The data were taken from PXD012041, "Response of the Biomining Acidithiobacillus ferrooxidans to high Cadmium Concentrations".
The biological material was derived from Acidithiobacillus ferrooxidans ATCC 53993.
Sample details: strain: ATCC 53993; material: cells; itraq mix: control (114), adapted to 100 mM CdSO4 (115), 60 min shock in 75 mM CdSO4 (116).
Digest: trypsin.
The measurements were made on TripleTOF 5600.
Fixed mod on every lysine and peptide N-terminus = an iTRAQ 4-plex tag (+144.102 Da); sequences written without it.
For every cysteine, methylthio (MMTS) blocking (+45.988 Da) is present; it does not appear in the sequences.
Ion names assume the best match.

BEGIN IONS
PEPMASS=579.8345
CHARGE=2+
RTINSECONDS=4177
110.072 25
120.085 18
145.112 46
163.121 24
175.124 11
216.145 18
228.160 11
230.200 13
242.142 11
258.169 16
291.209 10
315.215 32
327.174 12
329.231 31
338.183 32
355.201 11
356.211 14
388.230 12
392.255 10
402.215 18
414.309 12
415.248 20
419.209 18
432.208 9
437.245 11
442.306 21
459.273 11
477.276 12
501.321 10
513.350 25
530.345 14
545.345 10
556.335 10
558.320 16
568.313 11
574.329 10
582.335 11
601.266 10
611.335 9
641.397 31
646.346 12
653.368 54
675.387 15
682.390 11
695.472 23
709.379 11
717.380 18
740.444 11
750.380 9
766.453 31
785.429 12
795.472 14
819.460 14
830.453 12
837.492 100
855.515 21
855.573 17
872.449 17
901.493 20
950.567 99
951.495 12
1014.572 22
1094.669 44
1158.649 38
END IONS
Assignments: y3 +PM(ox)R 419.21, y5 +QV 646.35, y6 +A 717.38, y7 +I 830.45, y8 +A 901.49, b2 +IA 329.23, b4 +IA 513.35, y5-CH4SO 582.34, y7-CH4SO 766.45, y8-CH4SO 837.49, a1 230.20
Peptide call: IAIAQVPM(ox)R
P(correct): 90%
Mods: oxidation on M8
Theoretical neutral mass: 1157.6712 Da
Precursor error: -14.5 ppm
Share of listed intensity explained: 22%
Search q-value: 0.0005
Source protein: Fructose-1,6-bisphosphatase (glpX, A0A2W1K1G0)
Residues: 44-52
Species: Acidithiobacillus ferrooxidans
Precursor neutral mass: 1157.654 Da
Order taken from the database: Q5-V6, P7-R9